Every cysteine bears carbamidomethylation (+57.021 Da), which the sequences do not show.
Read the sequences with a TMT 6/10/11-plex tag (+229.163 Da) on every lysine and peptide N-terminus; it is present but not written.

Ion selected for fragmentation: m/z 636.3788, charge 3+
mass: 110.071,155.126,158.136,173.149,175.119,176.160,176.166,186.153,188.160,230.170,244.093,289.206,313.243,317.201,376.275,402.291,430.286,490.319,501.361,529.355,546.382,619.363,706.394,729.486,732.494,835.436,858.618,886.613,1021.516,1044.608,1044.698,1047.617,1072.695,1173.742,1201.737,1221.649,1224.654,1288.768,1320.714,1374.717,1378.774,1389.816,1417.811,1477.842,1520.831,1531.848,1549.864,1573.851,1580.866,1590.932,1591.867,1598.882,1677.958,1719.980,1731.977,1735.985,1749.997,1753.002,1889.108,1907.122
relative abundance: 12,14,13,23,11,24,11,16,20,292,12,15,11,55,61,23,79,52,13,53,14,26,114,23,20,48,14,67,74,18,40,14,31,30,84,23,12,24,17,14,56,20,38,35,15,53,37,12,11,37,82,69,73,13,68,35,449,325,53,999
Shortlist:
* SLVKWESENK (99%)
Modifications: only the fixed ones; Monoisotopic mass: 1906.1132 Da; Bonds covered: 9 of 9; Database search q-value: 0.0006; Source protein: Cellular retinoic acid-binding protein 2 (CRABP2, P29373); Residues: 84-93; Stretches of unproven order: none
Matched peaks:
1907.122 p
230.170 cleaved tag
706.394 y4
1201.737 b6
430.286 b2
1021.516 y6
886.613 b4
376.275 y1
1378.774 y7
317.201 b1
1531.848 b9
529.355 b3
490.319 y2
835.436 y5
1044.698 a5
1417.811 b8
1590.932 y9
1477.842 y8
1072.695 b5
1173.742 a6
619.363 y3
1288.768 b7
402.291 a2
1389.816 a8
289.206 a1
858.618 a4
501.361 a3

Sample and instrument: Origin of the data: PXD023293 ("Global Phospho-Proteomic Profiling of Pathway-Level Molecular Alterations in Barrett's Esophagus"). Material from Homo sapiens was analysed. Sample details: material: esophageal biopsy; multiplexed: Barrett's esophagus, paired adjacent normal and non-Barrett's control biopsies. The enzyme used for digestion was trypsin. Spectrometer: Q Exactive HF-X. Note that fragments of known charge are reported as if singly charged.